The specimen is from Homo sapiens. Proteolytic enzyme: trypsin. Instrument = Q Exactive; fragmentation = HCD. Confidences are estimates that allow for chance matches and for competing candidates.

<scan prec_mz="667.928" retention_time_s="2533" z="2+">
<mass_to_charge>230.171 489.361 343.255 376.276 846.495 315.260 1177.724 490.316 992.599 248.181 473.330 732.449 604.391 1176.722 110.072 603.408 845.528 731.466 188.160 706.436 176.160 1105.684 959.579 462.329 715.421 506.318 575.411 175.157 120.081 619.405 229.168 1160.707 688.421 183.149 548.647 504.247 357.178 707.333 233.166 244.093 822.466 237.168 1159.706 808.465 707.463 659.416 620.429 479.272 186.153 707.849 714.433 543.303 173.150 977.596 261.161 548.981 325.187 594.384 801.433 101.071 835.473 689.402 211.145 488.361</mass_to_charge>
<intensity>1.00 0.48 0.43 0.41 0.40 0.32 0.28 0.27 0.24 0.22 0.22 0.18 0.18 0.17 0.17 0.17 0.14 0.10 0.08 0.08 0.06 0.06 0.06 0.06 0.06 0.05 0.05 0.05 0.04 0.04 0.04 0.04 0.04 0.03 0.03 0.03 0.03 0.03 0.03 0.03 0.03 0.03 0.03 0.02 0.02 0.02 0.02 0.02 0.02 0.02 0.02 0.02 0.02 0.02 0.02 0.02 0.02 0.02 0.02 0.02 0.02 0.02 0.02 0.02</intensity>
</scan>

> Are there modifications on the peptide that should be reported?
Yes, record a TMT 6/10/11-plex tag on the N-terminus and a TMT 6/10/11-plex tag on K7.

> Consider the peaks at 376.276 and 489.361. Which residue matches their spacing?
The spacing of 113.085 matches leucine or isoleucine (L/I), whose residue mass is 113.084.

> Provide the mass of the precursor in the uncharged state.
Neutral mass = 2 × (m/z − 1.00728) = 1333.841 Da.

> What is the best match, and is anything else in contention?
1. (+229.16)-IFLQDIK(+229.16): very strong, 99%

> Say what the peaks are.
230.171 whole tag, 489.361 y2, 343.255 b1, 376.276 y1, 846.495 b5, 315.260 a1, 992.599 y6, 732.449 y4, 604.391 y3, 603.408 b3, 845.528 y5, 731.466 b4, 959.579 b6, 462.329 a2, 715.421 y4-17, 575.411 a3, 120.081 Imm-F, 504.247 internal-FLQD, 357.178 internal-LQD, 233.166 internal-FL-28, 244.093 internal-QD, 659.416 p-17^2, 714.433 b4-17, 261.161 internal-FL, 101.071 Imm-Q

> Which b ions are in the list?
b1, b3, b4, b5 and b6.

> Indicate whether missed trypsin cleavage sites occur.
No missed cleavages.

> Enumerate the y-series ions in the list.
y1, y2, y3, y4, y5 and y6.

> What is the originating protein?
Ferritin heavy chain (FTH1, P02794), residues 81 to 87.